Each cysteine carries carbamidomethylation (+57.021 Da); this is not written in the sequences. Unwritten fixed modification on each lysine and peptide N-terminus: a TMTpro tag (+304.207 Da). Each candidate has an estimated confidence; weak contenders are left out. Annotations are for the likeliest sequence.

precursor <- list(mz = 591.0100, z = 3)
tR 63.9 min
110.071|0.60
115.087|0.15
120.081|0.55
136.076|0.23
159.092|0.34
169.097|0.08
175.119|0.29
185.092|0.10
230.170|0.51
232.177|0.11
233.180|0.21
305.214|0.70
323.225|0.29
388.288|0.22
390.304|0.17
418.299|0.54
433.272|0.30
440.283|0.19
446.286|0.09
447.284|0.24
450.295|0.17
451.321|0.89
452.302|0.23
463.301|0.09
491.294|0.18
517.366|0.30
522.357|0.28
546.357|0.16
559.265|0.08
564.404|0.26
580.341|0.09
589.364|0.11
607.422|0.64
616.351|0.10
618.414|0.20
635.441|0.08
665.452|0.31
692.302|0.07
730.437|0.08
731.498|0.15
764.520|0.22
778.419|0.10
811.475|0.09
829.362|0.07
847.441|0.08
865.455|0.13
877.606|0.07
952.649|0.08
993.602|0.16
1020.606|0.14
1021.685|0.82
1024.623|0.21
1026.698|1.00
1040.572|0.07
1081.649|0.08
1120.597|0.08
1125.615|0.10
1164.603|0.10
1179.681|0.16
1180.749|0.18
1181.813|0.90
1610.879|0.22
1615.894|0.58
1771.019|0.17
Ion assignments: 159.092 = imm(W); 175.119 = y1; 305.214 = intact tag; 463.301 = a1; 491.294 = b1; 607.422 = y2; 778.419 = b3; 847.441 = b4-H2O; 865.455 = b4; 993.602 = y6; 1164.603 = b7; 1179.681 = y7; 1771.019 = precursor
Top candidate: WTWSIADKR, probability 90%
Modifications: only the fixed ones
Formula: C70[13C]14H129N17[15N]4O20
Monoisotopic mass: 1770.0074 Da
Neutral mass: 1770.008 Da

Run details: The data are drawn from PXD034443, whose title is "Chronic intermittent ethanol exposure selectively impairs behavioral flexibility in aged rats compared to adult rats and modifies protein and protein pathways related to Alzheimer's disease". The biological source of the sample is Rattus norvegicus. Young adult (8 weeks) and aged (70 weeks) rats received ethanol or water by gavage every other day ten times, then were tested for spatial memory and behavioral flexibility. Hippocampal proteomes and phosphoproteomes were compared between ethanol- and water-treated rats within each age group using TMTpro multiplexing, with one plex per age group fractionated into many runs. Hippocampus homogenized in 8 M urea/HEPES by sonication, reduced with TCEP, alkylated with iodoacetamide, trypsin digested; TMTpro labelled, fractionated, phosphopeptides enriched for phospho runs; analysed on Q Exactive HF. Sample details: material: hippocampus; time: young adult (8 weeks old at start); tmt mix: ethanol gavage and water gavage rats; fraction: 22. Digested with trypsin. Acquisition instrument: Q Exactive HF.